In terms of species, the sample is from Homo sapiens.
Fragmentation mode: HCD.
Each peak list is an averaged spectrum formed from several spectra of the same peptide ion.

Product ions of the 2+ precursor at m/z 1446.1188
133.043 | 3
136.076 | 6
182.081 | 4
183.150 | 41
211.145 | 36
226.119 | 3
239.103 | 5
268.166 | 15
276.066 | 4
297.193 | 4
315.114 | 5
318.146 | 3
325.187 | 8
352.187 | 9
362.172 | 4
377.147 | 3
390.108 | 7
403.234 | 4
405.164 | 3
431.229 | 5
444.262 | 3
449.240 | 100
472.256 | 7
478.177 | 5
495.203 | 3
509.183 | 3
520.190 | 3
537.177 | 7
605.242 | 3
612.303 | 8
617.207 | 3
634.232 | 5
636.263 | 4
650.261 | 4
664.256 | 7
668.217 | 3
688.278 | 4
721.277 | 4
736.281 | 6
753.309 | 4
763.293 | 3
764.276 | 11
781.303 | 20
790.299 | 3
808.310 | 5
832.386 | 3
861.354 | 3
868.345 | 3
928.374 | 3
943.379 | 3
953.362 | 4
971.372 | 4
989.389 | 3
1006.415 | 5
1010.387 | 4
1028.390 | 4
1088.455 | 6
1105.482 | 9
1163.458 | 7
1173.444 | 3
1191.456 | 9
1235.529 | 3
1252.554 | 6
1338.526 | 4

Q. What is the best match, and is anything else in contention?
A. MLC(+57.02)DNFPGAVFPGC(+57.02)YWGSYGYPLGY [99%]

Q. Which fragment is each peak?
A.
| m/z | ion |
|---|---|
| 133.043 | immonium C(cam) |
| 136.076 | immonium Y |
| 182.081 | y1 |
| 183.150 | int(PL-CO) |
| 211.145 | int(PL) |
| 226.119 | int(PGA) |
| 239.103 | y2 |
| 268.166 | int(PLG) |
| 276.066 | int(C(+57.02)D) |
| 315.114 | int(PGC(+57.02)) |
| 318.146 | int(GYP) |
| 325.187 | int(PGAV) |
| 352.187 | y3 |
| 377.147 | int(DNF) |
| 390.108 | int(C(+57.02)DN) |
| 405.164 | b3 |
| 431.229 | y4-H2O |
| 449.240 | y4 |
| 472.256 | int(PGAVF) |
| 478.177 | int(PGC(+57.02)Y) |
| 520.190 | b4 |
| 537.177 | int(C(+57.02)DNF) |
| 612.303 | y5 |
| 617.207 | b5-NH3 |
| 634.232 | b5 |
| 664.256 | int(PGC(+57.02)YW) |
| 721.277 | int(PGC(+57.02)YWG) |
| 753.309 | a6 |
| 763.293 | b6-H2O |
| 764.276 | b6-NH3 |
| 781.303 | b6 |
| 832.386 | y7 |
| 989.389 | b9-NH3 |
| 1006.415 | b9 |
| 1088.455 | b10-NH3 |
| 1105.482 | b10 |
| 1235.529 | b11-NH3 |
| 1252.554 | b11 |

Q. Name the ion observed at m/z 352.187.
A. m/z 352.187 is due to y3, that is, the last 3 residues (LGY), charge 1+.

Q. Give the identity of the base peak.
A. The peak at m/z 449.240 is y4: the last 4 residues (PLGY), charge 1+.

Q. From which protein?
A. Keratin-associated protein 8-1 (KRTAP8-1, Q8IUC2), residues 1 to 25.